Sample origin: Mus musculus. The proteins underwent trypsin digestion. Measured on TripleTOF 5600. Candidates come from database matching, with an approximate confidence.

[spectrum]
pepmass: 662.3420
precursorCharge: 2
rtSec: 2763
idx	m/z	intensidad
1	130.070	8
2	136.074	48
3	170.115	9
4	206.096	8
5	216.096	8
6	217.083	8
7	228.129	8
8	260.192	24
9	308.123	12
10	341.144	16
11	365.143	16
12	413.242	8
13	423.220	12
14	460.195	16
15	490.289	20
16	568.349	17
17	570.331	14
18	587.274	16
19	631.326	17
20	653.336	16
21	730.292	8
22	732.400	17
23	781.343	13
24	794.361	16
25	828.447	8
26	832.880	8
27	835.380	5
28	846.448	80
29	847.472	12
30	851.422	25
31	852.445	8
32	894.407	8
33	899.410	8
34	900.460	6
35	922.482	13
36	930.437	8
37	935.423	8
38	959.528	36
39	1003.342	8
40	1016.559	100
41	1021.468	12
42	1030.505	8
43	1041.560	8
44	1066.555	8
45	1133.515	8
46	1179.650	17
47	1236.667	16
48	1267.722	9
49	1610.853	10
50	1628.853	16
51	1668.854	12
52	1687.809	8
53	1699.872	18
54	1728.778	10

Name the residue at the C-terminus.
K, that is, lysine.

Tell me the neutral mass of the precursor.
M = (m/z − 1.00728) × 2 = 1322.669 Da.

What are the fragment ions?
260.19 (y2), 490.29 (y4), 732.40 (y6), 846.45 (y7), 959.53 (y8), 1016.56 (y9), 1236.67 (y11), 308.12 (b3), 365.14 (b4), 935.42 (b9), 828.45 (y7-H2O), 653.34 (p-H2O++), 136.07 (imm Y)

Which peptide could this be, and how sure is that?
SGYGLNLETELK
How sure: confident
Competing matches: none in contention